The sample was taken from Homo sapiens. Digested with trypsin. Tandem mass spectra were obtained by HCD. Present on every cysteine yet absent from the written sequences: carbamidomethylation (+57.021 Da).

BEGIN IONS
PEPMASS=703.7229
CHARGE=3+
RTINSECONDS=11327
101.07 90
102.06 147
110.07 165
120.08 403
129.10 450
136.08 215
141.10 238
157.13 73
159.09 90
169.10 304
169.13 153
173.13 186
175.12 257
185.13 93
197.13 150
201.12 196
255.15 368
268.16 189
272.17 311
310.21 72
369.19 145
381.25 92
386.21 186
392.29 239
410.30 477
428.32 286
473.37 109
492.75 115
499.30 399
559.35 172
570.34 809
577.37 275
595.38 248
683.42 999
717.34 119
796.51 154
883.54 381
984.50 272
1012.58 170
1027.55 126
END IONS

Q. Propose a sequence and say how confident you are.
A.
1) APVLSKDSADIESILALNPR (confidence 0.99)

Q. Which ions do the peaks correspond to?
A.
* 175.12 = y1
* 272.17 = y2
* 386.21 = y3
* 499.30 = y4
* 570.34 = y5
* 683.42 = y6
* 796.51 = y7
* 883.54 = y8
* 1012.58 = y9
* 169.10 = b2
* 268.16 = b3
* 381.25 = b4
* 984.50 = b10
* 492.75 = b10^2
* 255.15 = y2-NH3
* 369.19 = y3-NH3
* 141.10 = a2
* 157.13 = internal-LA-CO
* 169.13 = internal-PV-CO
* 173.13 = internal-LS-CO
* 185.13 = internal-LA
* 197.13 = internal-PV
* 201.12 = internal-LS
* 310.21 = internal-PVL
* 102.06 = imm(E)